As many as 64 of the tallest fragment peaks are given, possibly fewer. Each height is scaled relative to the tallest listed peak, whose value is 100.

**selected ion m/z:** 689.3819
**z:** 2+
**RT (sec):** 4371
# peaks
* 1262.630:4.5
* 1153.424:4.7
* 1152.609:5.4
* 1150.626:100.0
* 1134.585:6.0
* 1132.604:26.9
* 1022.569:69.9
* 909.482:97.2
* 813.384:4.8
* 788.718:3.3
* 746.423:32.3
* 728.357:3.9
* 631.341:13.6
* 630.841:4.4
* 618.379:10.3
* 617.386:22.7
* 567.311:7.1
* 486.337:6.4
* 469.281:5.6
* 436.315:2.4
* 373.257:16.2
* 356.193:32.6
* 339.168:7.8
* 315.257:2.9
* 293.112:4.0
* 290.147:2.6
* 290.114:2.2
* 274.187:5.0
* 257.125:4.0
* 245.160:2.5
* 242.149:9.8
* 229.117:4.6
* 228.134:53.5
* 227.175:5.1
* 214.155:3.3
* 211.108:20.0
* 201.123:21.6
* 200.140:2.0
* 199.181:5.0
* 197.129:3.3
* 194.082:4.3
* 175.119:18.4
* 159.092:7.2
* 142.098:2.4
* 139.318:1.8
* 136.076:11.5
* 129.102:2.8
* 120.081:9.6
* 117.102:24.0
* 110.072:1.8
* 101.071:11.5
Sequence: VQQLYEMIVVR
Est. probability: 0.99
Mods: none; Chemical formula: C62H104N16O17S; Monoisotopic mass: 1376.7486 Da; Precursor mass error: +0.5 ppm; Share of listed intensity explained: 80%; Backbone bonds with an ion: 9 of 10
Peak annotations: 101.071 (immonium Q), 136.076 (immonium Y), 175.119 (y1+), 200.140 (a2+), 211.108 (b2-NH3+), 214.155 (int. QL-CO), 228.134 (b2+), 242.149 (int. QL), 257.125 (int. QQ), 274.187 (y2+), 293.112 (int. YE), 339.168 (b3-NH3+), 356.193 (b3+), 373.257 (y3+), 469.281 (b4+), 486.337 (y4+), 567.311 (y9-NH3++), 617.386 (y5+), 630.841 (y10-H2O++), 631.341 (y10-NH3++), 746.423 (y6+), 909.482 (y7+), 1022.569 (y8+), 1132.604 (y9-H2O+), 1150.626 (y9+)

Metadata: Sample origin: Drosophila melanogaster. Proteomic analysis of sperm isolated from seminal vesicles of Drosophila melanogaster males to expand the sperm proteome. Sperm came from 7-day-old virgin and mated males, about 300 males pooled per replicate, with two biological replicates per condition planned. Conditions of this sample: strain: w1118; material: sperm from seminal vesicles; time: 7 days old; medium: cornmeal medium. Protease for the digest: trypsin. Recorded on Q Exactive.